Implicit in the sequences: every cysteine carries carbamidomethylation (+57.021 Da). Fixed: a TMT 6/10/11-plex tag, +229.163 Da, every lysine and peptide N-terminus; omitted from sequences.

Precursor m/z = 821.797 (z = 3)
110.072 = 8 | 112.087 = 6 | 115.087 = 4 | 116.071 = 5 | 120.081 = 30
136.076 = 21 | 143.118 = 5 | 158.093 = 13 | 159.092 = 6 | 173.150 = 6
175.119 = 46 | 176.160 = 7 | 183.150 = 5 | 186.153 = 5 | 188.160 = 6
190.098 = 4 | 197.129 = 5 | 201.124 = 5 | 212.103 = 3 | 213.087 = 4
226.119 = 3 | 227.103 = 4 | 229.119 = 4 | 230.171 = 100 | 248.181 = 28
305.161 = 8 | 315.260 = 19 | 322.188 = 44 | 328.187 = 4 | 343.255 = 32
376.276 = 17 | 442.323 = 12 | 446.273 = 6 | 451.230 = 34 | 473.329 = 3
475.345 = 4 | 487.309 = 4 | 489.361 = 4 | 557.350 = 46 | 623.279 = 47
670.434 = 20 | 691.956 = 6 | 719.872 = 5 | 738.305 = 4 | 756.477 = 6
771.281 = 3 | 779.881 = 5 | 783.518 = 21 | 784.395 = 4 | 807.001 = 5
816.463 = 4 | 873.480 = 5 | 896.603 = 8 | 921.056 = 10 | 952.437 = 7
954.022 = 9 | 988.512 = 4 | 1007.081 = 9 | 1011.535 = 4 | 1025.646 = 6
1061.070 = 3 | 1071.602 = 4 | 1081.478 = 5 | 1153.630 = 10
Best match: LVDLLIEKETIDGDEFR, 0.99
Elemental formula: C105[13C]8H185N23[15N]2O35
Bonds covered: 15 of 16
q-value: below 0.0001
Protein's organism: Synechococcus elongatus
Measured neutral mass: 2462.369 Da
Order not shown by the fragments: G13-D14
Peak labels:
- immonium R-NH3, 112.087
- immonium F, 120.081
- y1-NH3, 158.093
- y1, 175.119
- int. DL-CO, 201.124
- y3^2, 226.119
- int. DL, 229.119
- whole tag, 230.171
- y2-NH3, 305.161
- a1, 315.260
- y2, 322.188
- int. VDL, 328.187
- b1, 343.255
- b2, 442.323
- y3, 451.230
- int. EK, 487.309
- b3, 557.350
- y5, 623.279
- b4, 670.434
- b8^2, 691.956
- y10^2, 719.872
- y6, 738.305
- b9^2, 756.477
- b5, 783.518
- y11^2, 784.395
- b10^2, 807.001
- b6, 896.603
- b12^2, 921.056
- y8, 952.437
- y14^2, 954.022
- b14^2, 1007.081
- y15^2, 1011.535
- b7, 1025.646
- y16^2, 1061.070
- b15^2, 1071.602
- y9, 1081.478

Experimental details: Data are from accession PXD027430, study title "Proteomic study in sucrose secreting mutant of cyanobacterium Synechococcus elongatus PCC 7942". The sample derives from Synechococcus elongatus PCC 7942 = FACHB-805. Conditions of this sample: strain: PCC 7942. Proteolysis: trypsin. MS used: Q Exactive HF.